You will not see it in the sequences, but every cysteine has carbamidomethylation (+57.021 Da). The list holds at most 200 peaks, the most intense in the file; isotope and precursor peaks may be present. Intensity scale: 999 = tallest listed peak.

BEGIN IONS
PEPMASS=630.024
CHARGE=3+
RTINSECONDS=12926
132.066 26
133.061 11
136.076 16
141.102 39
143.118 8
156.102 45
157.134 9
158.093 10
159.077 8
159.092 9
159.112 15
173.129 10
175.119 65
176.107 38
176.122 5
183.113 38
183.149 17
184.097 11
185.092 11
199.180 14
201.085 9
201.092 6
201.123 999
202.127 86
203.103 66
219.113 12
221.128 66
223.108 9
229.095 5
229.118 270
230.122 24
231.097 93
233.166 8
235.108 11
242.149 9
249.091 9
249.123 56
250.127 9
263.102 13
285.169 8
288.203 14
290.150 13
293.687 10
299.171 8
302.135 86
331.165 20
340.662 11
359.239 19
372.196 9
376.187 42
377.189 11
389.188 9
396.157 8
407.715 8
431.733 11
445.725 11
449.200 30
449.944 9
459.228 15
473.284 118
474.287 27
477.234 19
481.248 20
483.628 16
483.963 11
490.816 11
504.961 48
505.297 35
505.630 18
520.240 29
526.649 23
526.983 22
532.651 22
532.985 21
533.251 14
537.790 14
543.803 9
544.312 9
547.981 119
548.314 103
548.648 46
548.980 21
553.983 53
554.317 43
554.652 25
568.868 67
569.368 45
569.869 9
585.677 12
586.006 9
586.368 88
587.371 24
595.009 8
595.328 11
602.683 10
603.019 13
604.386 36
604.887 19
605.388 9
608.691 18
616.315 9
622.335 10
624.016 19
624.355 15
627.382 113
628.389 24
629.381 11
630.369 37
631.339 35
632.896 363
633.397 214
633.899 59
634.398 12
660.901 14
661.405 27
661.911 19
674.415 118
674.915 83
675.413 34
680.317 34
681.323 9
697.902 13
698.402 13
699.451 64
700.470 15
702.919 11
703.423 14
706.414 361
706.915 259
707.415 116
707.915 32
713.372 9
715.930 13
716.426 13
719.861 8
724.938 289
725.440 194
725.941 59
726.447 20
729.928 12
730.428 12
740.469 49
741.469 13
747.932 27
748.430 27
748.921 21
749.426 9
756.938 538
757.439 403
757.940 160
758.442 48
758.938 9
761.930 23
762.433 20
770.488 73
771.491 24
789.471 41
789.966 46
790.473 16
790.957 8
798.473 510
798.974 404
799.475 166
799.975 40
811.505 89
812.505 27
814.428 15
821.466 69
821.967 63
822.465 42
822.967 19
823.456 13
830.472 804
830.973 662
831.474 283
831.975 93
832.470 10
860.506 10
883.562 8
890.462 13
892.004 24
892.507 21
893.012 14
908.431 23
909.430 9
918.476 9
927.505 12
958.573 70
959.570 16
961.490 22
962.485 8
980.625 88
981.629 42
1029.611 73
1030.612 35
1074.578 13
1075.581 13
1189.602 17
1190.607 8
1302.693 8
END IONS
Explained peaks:
- 158.093: y1-NH3
- 175.119: y1
- 176.122: y1 13C
- 201.123: a2
- 202.127: a2 13C
- 221.128: int(FT-CO)
- 229.118: b2
- 230.122: b2 13C
- 249.091: int(TM(ox))
- 249.123: int(FT)
- 250.127: int(FT) 13C
- 285.169: int(GAR)
- 288.203: y2
- 293.687: y5++
- 299.171: int(LNA)
- 359.239: y3
- 376.187: b3
- 377.189: b3 13C
- 396.157: int(FTM(ox))
- 459.228: b4-H2O
- 473.284: y4
- 474.287: y4 13C
- 477.234: b4
- 490.816: y9++
- 504.961: y14+++
- 505.297: y14+++ 13C
- 505.630: y14+++ 13C2
- 553.983: y15+++
- 554.317: y15+++ 13C
- 554.652: y15+++ 13C2
- 568.868: y10++
- 569.368: y10++ 13C
- 569.869: y10++ 13C2
- 586.368: y5
- 587.371: y5 13C
- 604.386: y11++
- 604.887: y11++ 13C
- 605.388: y11++ 13C2
- 608.691: precursor-CH4SO+++
- 624.016: precursor-H2O+++
- 624.355: precursor-H2O+++ 13C
- 632.896: y12++
- 633.397: y12++ 13C
- 633.899: y12++ 13C2
- 634.398: y12++ 13C3
- 674.415: y13-CH4SO++
- 674.915: y13-CH4SO++ 13C
- 675.413: y13-CH4SO++ 13C2
- 697.902: y13-NH3++
- 698.402: y13-NH3++ 13C
- 699.451: y6
- 706.414: y13++
- 706.915: y13++ 13C
- 707.415: y13++ 13C2
- 707.915: y13++ 13C3
- 724.938: y14-CH4SO++
- 725.440: y14-CH4SO++ 13C
- 725.941: y14-CH4SO++ 13C2
- 726.447: y14-CH4SO++ 13C3
- 747.932: y14-H2O++
- 748.430: y14-NH3++
- 756.938: y14++
- 757.439: y14++ 13C
- 757.940: y14++ 13C2
- 758.442: y14++ 13C3
- 770.488: y7
- 771.491: y7 13C
- 798.473: y15-CH4SO++
- 798.974: y15-CH4SO++ 13C
- 799.475: y15-CH4SO++ 13C2
- 799.975: y15-CH4SO++ 13C3
- 821.466: y15-H2O++
- 821.967: y15-H2O++ 13C
- 822.465: y15-H2O++ 13C2
- 822.967: y15-H2O++ 13C3
- 830.472: y15++
- 830.973: y15++ 13C
- 831.474: y15++ 13C2
- 831.975: y15++ 13C3
- 908.431: b8
- 909.430: b8 13C
- 980.625: y9
- 981.629: y9 13C
- 1189.602: b11
- 1190.607: b11 13C
- 1302.693: b12
Top candidate: DIFTM(ox)GARPIALLNALR [high]
Modified residues: oxidation on M5
Chemical formula: C84H142N24O23S
Theoretical neutral mass: 1887.0400 Da
Bonds covered: 14 of 16

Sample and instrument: The sample: organism: Synechococcus; treatment: cyanophage infection. Digestion of the proteins employed trypsin. The instrument in this experiment was Q Exactive; ions were fragmented by HCD.